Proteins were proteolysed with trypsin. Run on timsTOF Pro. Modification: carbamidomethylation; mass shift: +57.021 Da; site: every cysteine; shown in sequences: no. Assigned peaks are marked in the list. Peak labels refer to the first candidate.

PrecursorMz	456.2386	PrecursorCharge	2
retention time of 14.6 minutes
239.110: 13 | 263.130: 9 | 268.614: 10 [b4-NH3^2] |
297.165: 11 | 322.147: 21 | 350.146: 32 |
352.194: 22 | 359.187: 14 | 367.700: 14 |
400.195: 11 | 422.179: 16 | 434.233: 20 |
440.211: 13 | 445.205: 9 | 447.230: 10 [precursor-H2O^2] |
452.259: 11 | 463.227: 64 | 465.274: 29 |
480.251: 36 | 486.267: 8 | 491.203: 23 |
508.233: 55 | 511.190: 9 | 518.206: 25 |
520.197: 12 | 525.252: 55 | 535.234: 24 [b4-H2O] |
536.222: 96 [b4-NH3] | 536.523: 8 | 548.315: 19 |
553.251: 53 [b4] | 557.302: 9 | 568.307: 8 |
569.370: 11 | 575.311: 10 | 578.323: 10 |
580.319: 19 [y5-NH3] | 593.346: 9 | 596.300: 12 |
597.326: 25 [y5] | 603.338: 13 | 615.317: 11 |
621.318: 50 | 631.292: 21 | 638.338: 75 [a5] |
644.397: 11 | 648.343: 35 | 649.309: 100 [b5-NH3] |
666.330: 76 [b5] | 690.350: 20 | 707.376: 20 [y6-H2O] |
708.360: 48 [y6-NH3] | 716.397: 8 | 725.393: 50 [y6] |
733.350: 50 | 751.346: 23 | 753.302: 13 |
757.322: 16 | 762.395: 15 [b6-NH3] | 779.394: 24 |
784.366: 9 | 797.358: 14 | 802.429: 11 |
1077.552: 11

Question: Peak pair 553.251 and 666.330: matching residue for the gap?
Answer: They sit 113.079 apart, and that matches leucine or isoleucine (L/I) (residue mass 113.084).

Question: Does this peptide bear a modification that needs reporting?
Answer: None.

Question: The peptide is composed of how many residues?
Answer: It contains 7 residues.

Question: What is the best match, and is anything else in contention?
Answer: WQTHLIN (0.95)

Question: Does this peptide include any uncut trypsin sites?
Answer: No.

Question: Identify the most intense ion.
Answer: m/z 649.309 is assigned as b5-NH3, that is, the first 5 residues (WQTHL), charge 1+ after loss of ammonia.

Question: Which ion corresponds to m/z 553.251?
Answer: That's b4 at m/z 553.251, in other words the first 4 residues (WQTH), charge 1+.

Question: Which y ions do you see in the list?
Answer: y5 and y6.